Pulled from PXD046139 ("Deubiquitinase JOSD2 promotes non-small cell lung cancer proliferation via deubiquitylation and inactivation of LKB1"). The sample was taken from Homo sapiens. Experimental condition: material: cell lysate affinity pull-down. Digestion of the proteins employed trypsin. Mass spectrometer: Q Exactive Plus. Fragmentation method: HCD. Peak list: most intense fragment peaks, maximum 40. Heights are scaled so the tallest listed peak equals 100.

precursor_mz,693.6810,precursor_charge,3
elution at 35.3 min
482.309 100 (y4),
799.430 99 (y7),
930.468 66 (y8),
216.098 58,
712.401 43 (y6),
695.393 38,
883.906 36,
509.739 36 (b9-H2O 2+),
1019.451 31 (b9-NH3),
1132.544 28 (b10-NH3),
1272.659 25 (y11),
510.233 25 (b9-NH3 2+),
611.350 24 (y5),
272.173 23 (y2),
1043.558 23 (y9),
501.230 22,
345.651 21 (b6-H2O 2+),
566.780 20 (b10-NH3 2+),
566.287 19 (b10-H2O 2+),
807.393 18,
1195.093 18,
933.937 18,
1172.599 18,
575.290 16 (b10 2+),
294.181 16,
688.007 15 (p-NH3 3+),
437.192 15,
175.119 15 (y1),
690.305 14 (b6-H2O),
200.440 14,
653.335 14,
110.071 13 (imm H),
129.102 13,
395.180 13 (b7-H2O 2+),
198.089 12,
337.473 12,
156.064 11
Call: QNAEQHVTQLMSTEPLPR, near certain, 99%
Modifications: none | From protein: Inner centromere protein (INCENP, Q9NQS7) | Protein positions: 177-194 | Taxon: Homo sapiens